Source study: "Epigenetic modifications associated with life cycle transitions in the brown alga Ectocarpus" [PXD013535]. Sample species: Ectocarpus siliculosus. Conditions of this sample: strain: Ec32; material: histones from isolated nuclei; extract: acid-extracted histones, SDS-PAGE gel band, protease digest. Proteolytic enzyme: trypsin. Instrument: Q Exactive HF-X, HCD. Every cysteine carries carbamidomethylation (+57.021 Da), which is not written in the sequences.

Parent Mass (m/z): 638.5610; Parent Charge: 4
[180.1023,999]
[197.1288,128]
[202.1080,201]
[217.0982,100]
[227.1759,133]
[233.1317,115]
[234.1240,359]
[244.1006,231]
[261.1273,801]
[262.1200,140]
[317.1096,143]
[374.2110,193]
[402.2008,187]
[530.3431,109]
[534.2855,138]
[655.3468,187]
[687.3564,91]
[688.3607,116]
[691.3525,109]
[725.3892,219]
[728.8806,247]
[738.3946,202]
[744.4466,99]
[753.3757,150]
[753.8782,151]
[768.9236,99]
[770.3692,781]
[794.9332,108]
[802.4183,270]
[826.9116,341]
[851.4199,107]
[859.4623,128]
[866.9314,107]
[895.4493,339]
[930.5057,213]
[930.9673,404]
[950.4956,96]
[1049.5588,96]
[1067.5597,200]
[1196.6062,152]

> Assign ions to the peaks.
y4 530.3431, y6 +VD 744.4466, y7 +D 859.4623, y8 +A 930.5057, y9 +H 1067.5597, y9++ 534.2855, y10 +E 1196.6062, y11++ +I 655.3468, y12++ +F 728.8806, y13++ +F 802.4183, y14++ +E 866.9314, y15++ +G 895.4493, y16++ +A 930.9673, b2 +NF 262.1200, y9-H2O 1049.5588, a2 234.1240, DSGG internal 317.1096

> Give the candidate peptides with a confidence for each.
NFDSGGIAGEFFIEHADVDNIRK
How sure: 99%
Other contenders: -

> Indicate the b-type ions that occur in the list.
b2.

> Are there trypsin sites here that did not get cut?
1, C-terminal to R22.